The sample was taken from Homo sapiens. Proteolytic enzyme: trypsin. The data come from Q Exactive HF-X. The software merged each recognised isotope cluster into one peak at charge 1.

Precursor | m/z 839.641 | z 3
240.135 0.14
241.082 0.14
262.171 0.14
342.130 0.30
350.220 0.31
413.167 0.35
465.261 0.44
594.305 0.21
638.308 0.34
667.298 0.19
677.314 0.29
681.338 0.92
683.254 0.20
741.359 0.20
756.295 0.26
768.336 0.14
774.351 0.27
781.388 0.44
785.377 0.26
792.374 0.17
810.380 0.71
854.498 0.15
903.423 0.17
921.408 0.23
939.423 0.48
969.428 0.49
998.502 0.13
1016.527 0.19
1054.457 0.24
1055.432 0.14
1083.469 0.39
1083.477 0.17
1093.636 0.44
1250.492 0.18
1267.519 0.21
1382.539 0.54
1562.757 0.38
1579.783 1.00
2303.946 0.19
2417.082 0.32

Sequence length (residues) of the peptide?
Peptide length = 20 residues.

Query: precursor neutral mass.
First m/z − 1.00728, then × 3: 2515.901 Da.

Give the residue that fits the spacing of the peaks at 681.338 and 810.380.
The gap amounts to 129.042; the matching residue is glutamate (E) at residue mass 129.043.

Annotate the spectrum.
y4+ = 465.26, y5+ = 594.31, y6+ = 681.34, y7+ = 810.38, y8+ = 939.42, y9+ = 1054.46, b3+ = 350.22, b5+ = 638.31, b6+ = 785.38, y2-H2O+ = 262.17, y7-H2O+ = 792.37, y8-H2O+ = 921.41, b8-H3PO4+ = 969.43, b9-H3PO4+ = 1083.47, b11-H3PO4++ = 683.25

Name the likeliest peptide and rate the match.
1) VLHC[+57.0215]QFS[+79.9663]DNS[+79.9663]DDEESEGQEK[+4.0251] (high)

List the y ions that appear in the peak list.
y4, y5, y6, y7, y8 and y9.

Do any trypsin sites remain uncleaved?
It has none.

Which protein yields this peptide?
Kinesin-like protein KIF27 (KIF27, Q86VH2), residues 637 to 656.

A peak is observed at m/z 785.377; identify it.
That peak, m/z 785.377, is b6+: the first 6 residues (VLHCQF), charge 1+.